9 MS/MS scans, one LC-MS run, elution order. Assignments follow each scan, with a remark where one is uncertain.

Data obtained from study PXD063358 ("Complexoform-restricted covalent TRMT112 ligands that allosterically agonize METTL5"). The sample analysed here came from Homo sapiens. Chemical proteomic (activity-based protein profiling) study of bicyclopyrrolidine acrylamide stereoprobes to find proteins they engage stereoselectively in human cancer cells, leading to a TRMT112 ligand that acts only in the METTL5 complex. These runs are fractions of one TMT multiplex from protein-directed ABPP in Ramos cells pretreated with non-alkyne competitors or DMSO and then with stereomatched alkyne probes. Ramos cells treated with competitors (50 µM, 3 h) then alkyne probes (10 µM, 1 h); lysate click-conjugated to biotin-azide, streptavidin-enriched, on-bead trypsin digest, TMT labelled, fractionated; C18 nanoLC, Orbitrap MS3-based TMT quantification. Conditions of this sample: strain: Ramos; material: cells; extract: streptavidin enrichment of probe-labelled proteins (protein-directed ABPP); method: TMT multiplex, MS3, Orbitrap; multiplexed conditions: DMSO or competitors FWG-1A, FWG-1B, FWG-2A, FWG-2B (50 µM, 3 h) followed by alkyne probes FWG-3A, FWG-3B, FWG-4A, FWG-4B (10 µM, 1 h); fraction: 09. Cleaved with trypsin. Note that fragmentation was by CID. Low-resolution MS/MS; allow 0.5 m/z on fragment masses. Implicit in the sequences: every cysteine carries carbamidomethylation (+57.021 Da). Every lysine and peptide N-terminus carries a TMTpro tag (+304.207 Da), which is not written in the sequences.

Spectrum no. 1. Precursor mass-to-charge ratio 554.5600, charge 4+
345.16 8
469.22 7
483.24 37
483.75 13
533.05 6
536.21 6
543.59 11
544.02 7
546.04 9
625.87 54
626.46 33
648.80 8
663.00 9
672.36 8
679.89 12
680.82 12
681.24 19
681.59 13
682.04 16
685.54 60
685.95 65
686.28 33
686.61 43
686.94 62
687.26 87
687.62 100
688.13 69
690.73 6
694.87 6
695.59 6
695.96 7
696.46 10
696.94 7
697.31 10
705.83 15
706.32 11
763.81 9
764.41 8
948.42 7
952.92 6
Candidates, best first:
#1 GGNRFEPYANPTKR (confidence 0.99)
Matched intensity: 20%
Protein match: Heterogeneous nuclear ribonucleoprotein M (HNRNPM, P52272)
Organism: Homo sapiens
Measured neutral mass: 2214.211 Da
Annotated peaks: 625.87 (y8++) | 690.73 (y9++) | 763.81 (y10++) | 345.16 (b4++) | 483.24 (b6++) | 648.80 (b9++) | 705.83 (b10++) | 672.36 (b4-NH3) | 948.42 (b6-NH3) | 696.94 (b10-H2O++) | 681.24 (b13+++ or y9-H2O++)

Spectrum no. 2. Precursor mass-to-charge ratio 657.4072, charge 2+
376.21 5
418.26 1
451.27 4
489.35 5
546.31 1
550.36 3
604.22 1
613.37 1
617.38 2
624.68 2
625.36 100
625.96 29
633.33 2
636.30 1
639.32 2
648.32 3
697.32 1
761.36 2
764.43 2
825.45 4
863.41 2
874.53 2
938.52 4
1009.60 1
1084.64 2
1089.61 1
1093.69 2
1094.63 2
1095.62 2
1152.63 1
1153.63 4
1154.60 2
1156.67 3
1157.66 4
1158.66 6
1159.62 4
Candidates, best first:
#1 ALGAM[Oxidation]VK (confidence 0.90)
Matched intensity: 17%
Protein match: Stalled ribosome sensor GCN1 (GCN1, Q92616)
Organism: Homo sapiens
Measured neutral mass: 1312.800 Da
Annotated peaks: 451.27 (y1) | 550.36 (y2) | 825.45 (y5) | 938.52 (y6) | 376.21 (b1) | 489.35 (b2) | 546.31 (b3) | 617.38 (b4) | 764.43 (b5) | 863.41 (b6) | 648.32 (prec-H2O++)

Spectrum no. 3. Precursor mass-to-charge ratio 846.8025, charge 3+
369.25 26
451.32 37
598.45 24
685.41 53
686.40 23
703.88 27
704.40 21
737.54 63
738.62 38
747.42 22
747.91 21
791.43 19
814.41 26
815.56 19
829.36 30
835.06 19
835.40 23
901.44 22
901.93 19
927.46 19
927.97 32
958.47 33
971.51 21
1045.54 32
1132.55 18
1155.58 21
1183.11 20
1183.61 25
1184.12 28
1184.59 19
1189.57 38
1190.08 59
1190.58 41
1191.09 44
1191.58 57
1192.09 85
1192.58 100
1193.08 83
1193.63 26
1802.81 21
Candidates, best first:
#1 KPLSGNSNSSGSESFK (confidence 0.99)
Matched intensity: 40%
Protein match: Protein SCAF11 (SCAF11, Q99590)
Organism: Homo sapiens
Measured neutral mass: 2537.386 Da
Annotated peaks: 451.32 (y1) | 598.45 (y2) | 685.41 (y3) | 814.41 (y4) | 901.44 (y5) | 958.47 (y6) | 1045.54 (y7) | 1132.55 (y8) | 901.93 (y15++) | 737.54 (b1) | 369.25 (b1++) | 703.88 (b8++) | 747.42 (b9++) | 791.43 (b10++) | 927.97 (b13++) | 971.51 (b14++) | 686.40 (y3 isotope) | 738.62 (b1 isotope)

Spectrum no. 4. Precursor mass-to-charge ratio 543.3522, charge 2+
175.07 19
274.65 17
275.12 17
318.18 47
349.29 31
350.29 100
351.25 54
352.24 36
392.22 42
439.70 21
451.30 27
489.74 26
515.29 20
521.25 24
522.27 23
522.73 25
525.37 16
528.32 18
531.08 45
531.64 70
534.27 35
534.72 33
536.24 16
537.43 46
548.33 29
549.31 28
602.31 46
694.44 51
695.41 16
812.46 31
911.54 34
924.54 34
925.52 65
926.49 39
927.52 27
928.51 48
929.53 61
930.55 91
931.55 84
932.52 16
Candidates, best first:
#1 SPLPIVR (confidence 0.98)
Matched intensity: 18%
Protein match: Condensin complex subunit 1 (NCAPD2, Q15021)
Organism: Homo sapiens
Measured neutral mass: 1084.690 Da
Annotated peaks: 175.07 (y1) | 694.44 (y6) | 392.22 (b1) | 602.31 (b3) | 812.46 (b5) | 911.54 (b6) | 534.27 (prec-H2O++) | 695.41 (y6 isotope)

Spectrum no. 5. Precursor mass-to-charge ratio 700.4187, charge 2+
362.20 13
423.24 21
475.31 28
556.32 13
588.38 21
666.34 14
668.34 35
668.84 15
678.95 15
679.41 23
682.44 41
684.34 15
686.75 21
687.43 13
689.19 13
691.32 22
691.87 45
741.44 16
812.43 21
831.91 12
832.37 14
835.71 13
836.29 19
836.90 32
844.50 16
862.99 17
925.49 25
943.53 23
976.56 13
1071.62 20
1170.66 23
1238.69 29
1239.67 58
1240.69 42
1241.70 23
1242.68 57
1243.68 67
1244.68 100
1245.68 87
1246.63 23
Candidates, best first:
#1 GLLQQVQGPR (confidence 0.99)
Matched intensity: 23%
Protein match: Transmembrane protein 214 (TMEM214, Q6NUQ4)
Organism: Homo sapiens
Measured neutral mass: 1398.823 Da
Annotated peaks: 556.32 (y5) | 684.34 (y6) | 812.43 (y7) | 925.49 (y8) | 362.20 (b1) | 475.31 (b2) | 588.38 (b3) | 844.50 (b5) | 943.53 (b6) | 1071.62 (b7) | 666.34 (y6-H2O) | 691.87 (prec-H2O++)

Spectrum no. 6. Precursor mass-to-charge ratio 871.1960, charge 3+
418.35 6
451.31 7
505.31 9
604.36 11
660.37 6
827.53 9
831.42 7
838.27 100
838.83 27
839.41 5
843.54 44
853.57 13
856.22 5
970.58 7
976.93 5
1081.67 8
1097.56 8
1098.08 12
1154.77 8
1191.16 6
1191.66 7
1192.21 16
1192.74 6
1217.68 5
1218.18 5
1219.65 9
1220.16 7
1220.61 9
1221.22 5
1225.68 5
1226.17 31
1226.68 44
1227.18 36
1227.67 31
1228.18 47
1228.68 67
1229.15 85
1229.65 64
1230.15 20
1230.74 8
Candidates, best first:
#1 LLEQYKEESKK (confidence 0.90)
Matched intensity: 15%
Protein match: Heterogeneous nuclear ribonucleoprotein U (HNRNPU, Q00839)
Organism: Homo sapiens
Measured neutral mass: 2610.566 Da
Annotated peaks: 451.31 (y1) | 970.58 (y3) | 1228.68 (y5) | 831.42 (y6++) | 976.93 (y8++) | 1098.08 (y10++) | 418.35 (b1) | 660.37 (b3) | 856.22 (b9-H2O++)

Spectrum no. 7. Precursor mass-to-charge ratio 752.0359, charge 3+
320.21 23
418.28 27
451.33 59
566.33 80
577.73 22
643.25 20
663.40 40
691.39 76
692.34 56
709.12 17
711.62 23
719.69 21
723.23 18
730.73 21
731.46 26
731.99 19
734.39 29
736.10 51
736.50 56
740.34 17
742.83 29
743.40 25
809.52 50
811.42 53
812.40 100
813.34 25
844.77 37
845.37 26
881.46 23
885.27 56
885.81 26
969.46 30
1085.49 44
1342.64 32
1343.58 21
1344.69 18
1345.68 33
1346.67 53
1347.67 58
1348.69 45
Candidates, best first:
#1 GMGLSMGSM[Oxidation]ICGWDK (confidence 0.60)
#2 GMGLSM[Oxidation]GSMICGWDK (confidence 0.30)
The fragments leave the site open.
Protein match: Proteasome subunit beta type-8 (PSMB8, P28062)
Organism: Homo sapiens
Measured neutral mass: 2253.086 Da
Annotated peaks for the first candidate: 451.33 (y1) | 566.33 (y2) | 809.52 (y4) | 969.46 (y5) | 663.40 (b4) | 643.25 (b10++) | 723.23 (b11++) | 844.77 (b13++) | 734.39 (y3-H2O) | 577.73 (b9-H2O++) | 742.83 (b12-H2O++) | 881.46 (b6 or y13++)

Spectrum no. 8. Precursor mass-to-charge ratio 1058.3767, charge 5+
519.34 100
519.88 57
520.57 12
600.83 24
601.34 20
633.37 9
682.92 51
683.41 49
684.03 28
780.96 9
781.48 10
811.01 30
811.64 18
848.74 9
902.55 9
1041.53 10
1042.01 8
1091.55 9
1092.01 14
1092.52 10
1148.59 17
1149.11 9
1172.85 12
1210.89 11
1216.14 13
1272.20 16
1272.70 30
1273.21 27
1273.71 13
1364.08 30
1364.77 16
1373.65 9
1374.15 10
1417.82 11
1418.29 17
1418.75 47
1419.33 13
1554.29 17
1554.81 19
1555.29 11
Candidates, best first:
#1 KNPFGLVPVLENSQGQLIYESAITCEYLDEAYPGKK (confidence 0.90)
Matched intensity: 40%
Protein match: Glutathione S-transferase omega-1 (GSTO1, P78417)
Organism: Homo sapiens
Measured neutral mass: 5286.847 Da
Annotated peaks: 519.34 (y4++) | 600.83 (y5++) | 1091.55 (y13++) | 633.37 (b6++) | 1364.77 (b7) | 682.92 (b7++) | 781.48 (b9++) | 902.55 (b11++) | 1272.70 (b18++) | 1418.75 (b20++) | 1554.29 (b23++) | 1373.65 (y18++ or y31-H2O+++)

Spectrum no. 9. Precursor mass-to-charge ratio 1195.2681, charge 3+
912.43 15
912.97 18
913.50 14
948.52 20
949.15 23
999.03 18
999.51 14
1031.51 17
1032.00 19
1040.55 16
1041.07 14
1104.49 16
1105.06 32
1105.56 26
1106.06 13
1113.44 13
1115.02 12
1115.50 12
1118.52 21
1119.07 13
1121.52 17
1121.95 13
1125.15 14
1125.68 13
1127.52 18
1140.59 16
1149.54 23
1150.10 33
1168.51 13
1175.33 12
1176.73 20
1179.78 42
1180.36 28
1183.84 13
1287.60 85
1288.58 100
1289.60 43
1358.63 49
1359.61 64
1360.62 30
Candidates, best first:
#1 ALALGASTVM[Oxidation]M[Oxidation]GSLLAATTEAPGEYFFSDGIR (confidence 0.60)
Measured neutral mass: 3582.782 Da
Annotated peaks: 1287.60 (y11) | 1358.63 (y12) | 1175.33 (y22++) | 912.43 (b16++) | 1115.50 (y9-H2O)